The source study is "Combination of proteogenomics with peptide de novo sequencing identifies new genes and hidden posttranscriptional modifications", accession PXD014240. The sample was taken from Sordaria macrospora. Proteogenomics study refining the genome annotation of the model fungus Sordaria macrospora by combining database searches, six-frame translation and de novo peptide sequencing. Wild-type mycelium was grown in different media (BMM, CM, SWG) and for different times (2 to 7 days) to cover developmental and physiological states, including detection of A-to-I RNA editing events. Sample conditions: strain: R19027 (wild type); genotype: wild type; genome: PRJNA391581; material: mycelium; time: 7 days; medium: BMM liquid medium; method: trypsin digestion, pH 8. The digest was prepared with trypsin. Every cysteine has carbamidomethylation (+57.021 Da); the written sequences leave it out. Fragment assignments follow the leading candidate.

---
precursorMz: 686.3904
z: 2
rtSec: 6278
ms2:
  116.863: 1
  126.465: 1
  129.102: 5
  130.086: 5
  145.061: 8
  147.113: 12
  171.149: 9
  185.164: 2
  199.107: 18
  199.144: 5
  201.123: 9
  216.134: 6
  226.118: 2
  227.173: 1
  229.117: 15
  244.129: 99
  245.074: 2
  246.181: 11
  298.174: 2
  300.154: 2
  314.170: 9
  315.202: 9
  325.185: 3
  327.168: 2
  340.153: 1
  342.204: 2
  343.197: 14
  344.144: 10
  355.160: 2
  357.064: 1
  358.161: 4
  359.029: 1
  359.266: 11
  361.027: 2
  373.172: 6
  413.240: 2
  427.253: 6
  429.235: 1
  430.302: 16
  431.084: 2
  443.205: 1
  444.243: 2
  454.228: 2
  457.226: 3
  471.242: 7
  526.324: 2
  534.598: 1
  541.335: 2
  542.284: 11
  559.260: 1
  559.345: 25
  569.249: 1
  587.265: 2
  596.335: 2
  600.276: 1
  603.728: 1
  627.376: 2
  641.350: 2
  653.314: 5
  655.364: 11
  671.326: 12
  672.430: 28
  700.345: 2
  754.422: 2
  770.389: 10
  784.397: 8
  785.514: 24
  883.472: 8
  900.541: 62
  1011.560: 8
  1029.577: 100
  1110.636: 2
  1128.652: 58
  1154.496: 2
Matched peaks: {"y1 +K": 147.113, "y2 +V": 246.181, "y3 +L": 359.266, "y4 +A": 430.302, "y5 +E": 559.345, "y6 +I": 672.430, "y7 +L": 785.514, "y8 +D": 900.541, "y9 +E": 1029.577, "y10 +V": 1128.652, "b2 +SG": 145.061, "b3 +V": 244.129, "b4 +V": 343.197, "b6 +ED": 587.265, "b7 +L": 700.345, "y1-H2O": 129.102, "y1-NH3": 130.086, "y5-H2O": 541.335, "y9-H2O": 1011.560, "y10-H2O": 1110.636, "b3-H2O": 226.118, "b4-H2O": 325.185, "b5-H2O": 454.228, "a3": 216.134, "a4": 315.202, "internal VV-CO": 171.149, "internal VV": 199.144, "internal VE-CO": 201.123, "internal VE": 229.117, "internal ED": 245.074, "internal IEA": 314.170, "internal DLI": 342.204, "internal VED": 344.144, "internal EDL": 358.161, "internal EALV": 413.240, "internal LIEA": 427.253, "internal VEDL": 457.226, "internal EDLI": 471.242}
Leading candidate: SGVVEDLIEALVK
Probability correct: 99%
Modifications: none | Bonds covered: 11 of 12 | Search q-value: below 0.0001 | From protein: ubiquitinyl hydrolase 1 (SMACR_02643, A0A8S9A397) | Location: 987-999 | Protein's organism: Sordaria macrospora | Observed mass: 1370.766 Da | Order not shown by the fragments: S1-G2